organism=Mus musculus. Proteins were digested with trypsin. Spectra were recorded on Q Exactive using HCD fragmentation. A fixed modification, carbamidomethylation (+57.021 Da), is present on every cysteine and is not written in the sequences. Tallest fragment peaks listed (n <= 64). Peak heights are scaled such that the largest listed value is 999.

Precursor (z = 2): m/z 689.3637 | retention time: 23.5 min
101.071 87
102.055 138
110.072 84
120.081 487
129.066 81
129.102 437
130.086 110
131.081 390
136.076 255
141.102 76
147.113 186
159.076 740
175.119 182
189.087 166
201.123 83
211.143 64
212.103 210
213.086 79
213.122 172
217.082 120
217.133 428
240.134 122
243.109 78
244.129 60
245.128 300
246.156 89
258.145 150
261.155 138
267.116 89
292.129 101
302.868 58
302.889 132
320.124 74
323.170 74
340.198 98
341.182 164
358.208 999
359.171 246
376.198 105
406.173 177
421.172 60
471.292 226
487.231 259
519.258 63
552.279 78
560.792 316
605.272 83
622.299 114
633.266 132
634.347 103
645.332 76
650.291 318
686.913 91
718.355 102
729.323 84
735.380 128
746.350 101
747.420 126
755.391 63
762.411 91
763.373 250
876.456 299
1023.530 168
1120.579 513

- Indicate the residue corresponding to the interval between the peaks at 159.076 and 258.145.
  A difference of 99.069 is observed; it matches valine (V), residue mass 99.068.

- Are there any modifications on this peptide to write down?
  No, nothing to report.

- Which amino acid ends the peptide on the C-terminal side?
  Lysine, symbol K.

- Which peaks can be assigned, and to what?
  147.113 y1 +K | 261.155 y2 +N | 358.208 y3 +P | 471.292 y4 +L | 762.411 y6 +QY | 876.456 y7 +N | 1023.530 y8 +F | 1120.579 y9 +P | 560.792 y9^2+ | 159.076 b2 +SA | 258.145 b3 +V | 129.102 y1-H2O | 130.086 y1-NH3 | 244.129 y2-NH3 | 340.198 y3-H2O | 341.182 y3-NH3 | 552.279 y9-NH3^2+ | 240.134 b3-H2O | 131.081 a2 | 211.143 internal LP | 212.103 internal PN | 217.133 internal PF-CO | 243.109 internal NQ | 245.128 internal PF | 292.129 internal QY | 359.171 internal PFN | 406.173 internal NQY | 487.231 internal PFNQ | 519.258 internal NQYL | 650.291 internal PFNQY | 763.373 internal PFNQYL | 101.071 imm(Q) | 120.081 imm(F) | 136.076 imm(Y)

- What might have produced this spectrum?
  SAVPFNQYLPNK
Confidence in the match: 0.99
Competing matches: none in contention

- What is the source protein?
  LIM and calponin homology domains-containing protein 1 (Limch1, Q3UH68), residues 262 to 273.

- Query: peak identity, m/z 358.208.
  m/z 358.208 corresponds to y3, i.e. the last 3 residues (PNK), charge 1+.